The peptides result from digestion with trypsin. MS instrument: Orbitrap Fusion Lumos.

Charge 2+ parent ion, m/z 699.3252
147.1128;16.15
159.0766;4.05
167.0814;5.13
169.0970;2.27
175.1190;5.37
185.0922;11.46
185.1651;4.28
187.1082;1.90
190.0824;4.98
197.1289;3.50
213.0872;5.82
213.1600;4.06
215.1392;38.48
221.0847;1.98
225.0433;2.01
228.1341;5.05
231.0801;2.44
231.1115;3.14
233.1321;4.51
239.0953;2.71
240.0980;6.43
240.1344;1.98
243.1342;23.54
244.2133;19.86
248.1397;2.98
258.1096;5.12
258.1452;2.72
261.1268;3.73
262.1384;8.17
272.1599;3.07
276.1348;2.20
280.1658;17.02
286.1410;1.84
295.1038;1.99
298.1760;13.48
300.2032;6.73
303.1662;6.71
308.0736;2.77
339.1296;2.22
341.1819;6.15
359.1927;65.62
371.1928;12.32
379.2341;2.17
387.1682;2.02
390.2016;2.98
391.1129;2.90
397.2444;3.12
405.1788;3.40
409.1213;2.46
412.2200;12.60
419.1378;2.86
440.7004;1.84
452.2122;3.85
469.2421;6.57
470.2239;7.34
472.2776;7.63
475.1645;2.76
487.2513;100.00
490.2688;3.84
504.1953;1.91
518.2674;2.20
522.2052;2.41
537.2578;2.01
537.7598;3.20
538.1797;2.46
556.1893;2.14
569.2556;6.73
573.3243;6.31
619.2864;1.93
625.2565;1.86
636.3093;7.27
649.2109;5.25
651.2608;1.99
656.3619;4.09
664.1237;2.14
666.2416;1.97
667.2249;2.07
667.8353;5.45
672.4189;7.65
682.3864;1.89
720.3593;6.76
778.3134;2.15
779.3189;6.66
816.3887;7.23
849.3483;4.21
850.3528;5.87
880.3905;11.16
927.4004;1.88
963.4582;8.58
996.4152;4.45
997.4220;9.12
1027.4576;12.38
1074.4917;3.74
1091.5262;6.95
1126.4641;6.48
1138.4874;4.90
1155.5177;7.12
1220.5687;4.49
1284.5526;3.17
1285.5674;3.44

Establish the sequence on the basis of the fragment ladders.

The precursor, m/z 699.3252 with charge state 2+, has neutral mass 1396.636 Da.

The y series goes from the C-terminus, and its starting value is water plus a proton (19.018):
y1 147.1128: +128.0950 = K
y2 262.1384: +115.0256 = D
y3 359.1927: +97.0543 = P
y4 472.2776: +113.0849 = L/I
y5 573.3243: +101.0467 = T
y6 720.3593: +147.0350 = M(+15.99)
y7 880.3905: +160.0312 = C(+57.02)
y8 1027.4576: +147.0671 = F
y9 1155.5177: +128.0601 = Q
y10 1284.5526: +129.0349 = E
End of the y ladder to MH+: 113.09 = L/I

b series, N-terminal residue first, counted from a proton (1.007):
b2 243.1342: +242.1269 = a gap (could be E + L/I, or K + N, in either order)
b3 371.1928: +128.0586 = Q

It matches IEQFC[+57.0215]M[+15.9949]TLPDK, which is 1396.637 Da by calculation. The steps do not tell L from I, so the letters chosen there are not shown by the ladders.

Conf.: 0.99
Ions assigned: {"147.11": "y_1", "215.14": "a_2", "243.13": "b_2", "262.14": "y_2", "341.18": "y_3-H2O", "359.19": "y_3", "371.19": "b_3", "387.17": "internal EQF-H2O", "391.11": "internal C[+57.0215]M[+15.9949]T-H2O", "405.18": "internal EQF", "409.12": "internal C[+57.0215]M[+15.9949]T", "440.70": "y_7(2+)", "472.28": "y_4", "522.21": "internal C[+57.0215]M[+15.9949]TL", "556.19": "internal FC[+57.0215]M[+15.9949]T", "569.26": "y_9-H2O(2+)", "573.32": "y_5", "656.36": "y_6-CH4SO", "720.36": "y_6", "816.39": "y_7-CH4SO", "880.39": "y_7", "963.46": "y_8-CH4SO", "1027.46": "y_8", "1091.53": "y_9-CH4SO", "1138.49": "y_9-NH3", "1155.52": "y_9", "1220.57": "y_10-CH4SO", "1284.55": "y_10"}
Probable co-eluting peptide: SALEFAC[+57.0215]NEAER, 2+, precursor 698.81. Ions: b_2 159.08, y_1 175.12, b_3 272.16, y_6 778.31, y_7 849.35, y_8 996.42